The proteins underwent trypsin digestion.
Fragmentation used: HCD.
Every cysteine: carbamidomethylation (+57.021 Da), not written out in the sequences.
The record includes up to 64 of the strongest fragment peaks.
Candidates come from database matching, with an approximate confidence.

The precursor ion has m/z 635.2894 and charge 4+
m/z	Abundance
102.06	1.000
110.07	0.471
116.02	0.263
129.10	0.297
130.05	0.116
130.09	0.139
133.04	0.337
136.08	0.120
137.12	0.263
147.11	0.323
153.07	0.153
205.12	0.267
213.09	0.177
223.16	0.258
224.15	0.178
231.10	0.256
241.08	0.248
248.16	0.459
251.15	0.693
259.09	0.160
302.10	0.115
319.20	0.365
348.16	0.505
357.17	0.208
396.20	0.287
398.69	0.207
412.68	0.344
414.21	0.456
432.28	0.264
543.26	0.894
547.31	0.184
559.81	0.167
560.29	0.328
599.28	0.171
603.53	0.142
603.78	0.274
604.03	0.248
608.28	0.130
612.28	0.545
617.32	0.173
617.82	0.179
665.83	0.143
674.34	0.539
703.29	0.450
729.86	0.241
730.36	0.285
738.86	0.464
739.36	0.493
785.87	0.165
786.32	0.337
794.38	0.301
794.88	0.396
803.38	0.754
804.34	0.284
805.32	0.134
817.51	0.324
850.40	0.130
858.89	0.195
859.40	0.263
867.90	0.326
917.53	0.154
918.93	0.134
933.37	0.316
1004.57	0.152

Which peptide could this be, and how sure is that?
HLYECTEEENDNSLEKDIATK (99%)

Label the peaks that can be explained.
102.06 [immonium E] | 110.07 [immonium H] | 129.10 [y1-H2O] | 130.09 [y1-NH3] | 133.04 [immonium C(cam)] | 136.08 [immonium Y] | 147.11 [y1] | 213.09 [int(TE-H2O)] | 223.16 [a2] | 231.10 [int(TE)] | 241.08 [int(EE-H2O)] | 248.16 [y2] | 251.15 [b2] | 259.09 [int(EE)] | 319.20 [y3] | 396.20 [b3-H2O] | 414.21 [b3] | 432.28 [y4] | 543.26 [b4] | 547.31 [y5] | 559.81 [y10^2] | 617.32 [y11^2] | 617.82 [y11^2 13C] | 665.83 [y12-NH3^2] | 674.34 [y12^2] | 703.29 [b5] | 729.86 [y13-H2O^2] | 730.36 [y13-NH3^2] | 738.86 [y13^2] | 739.36 [y13^2 13C] | 786.32 [b6-H2O] | 794.38 [y14-H2O^2] | 794.88 [y14-NH3^2] | 803.38 [y14^2] | 858.89 [y15-H2O^2] | 859.40 [y15-NH3^2] | 867.90 [y15^2] | 917.53 [y8] | 933.37 [b7] | 1004.57 [y9]

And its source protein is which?
GATOR2 complex protein MIOS (MIOS, Q9NXC5), residues 373 to 393.